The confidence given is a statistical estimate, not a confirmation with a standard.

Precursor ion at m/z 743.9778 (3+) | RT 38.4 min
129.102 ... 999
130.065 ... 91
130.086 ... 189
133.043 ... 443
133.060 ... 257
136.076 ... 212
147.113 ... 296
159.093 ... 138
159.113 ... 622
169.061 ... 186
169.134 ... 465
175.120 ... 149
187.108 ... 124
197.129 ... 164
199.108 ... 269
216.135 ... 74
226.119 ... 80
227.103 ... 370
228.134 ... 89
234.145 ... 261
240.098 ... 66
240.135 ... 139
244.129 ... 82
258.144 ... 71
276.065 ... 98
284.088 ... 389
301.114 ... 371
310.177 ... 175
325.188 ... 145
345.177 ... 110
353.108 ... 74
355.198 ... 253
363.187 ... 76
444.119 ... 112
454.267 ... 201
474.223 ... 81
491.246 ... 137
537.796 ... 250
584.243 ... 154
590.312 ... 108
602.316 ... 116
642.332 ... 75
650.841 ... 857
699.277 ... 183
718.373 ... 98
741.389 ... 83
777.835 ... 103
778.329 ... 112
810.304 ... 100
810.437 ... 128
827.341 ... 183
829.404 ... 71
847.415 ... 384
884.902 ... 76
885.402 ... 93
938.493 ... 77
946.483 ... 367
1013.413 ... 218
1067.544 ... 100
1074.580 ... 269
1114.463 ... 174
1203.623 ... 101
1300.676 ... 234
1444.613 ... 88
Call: EGDC(+57.02)PVQSDKTWQDC(+57.02)NYK
Confidence: 0.99
Monoisotopic mass: 2228.9103 Da | Mass error: +0.6 ppm | Share of listed intensity explained: 38% | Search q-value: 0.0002 | Precursor neutral mass: 2228.912 Da | Order not fixed by the main ion series: E1-C4, P5-Q7, S8-K10, C15-N16
Annotation:
m/z 129.102: y1-H2O
m/z 130.086: y1-NH3
m/z 133.043: imm(C(cam))
m/z 136.076: imm(Y)
m/z 147.113: y1
m/z 159.093: imm(W)
m/z 169.061: b2-H2O
m/z 284.088: b3-H2O
m/z 310.177: y2
m/z 325.188: int(PVQ)
m/z 345.177: int(DKT)
m/z 444.119: b4-H2O
m/z 584.243: y4
m/z 699.277: y5
m/z 777.835: y12-H2O++
m/z 778.329: y12-NH3++
m/z 810.304: y6-NH3
m/z 827.341: y6
m/z 884.902: y14++
m/z 885.402: y14++ iso1
m/z 1013.413: y7
m/z 1114.463: y8
m/z 1444.613: y11

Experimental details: For digestion, trypsin was used. Run on Q Exactive.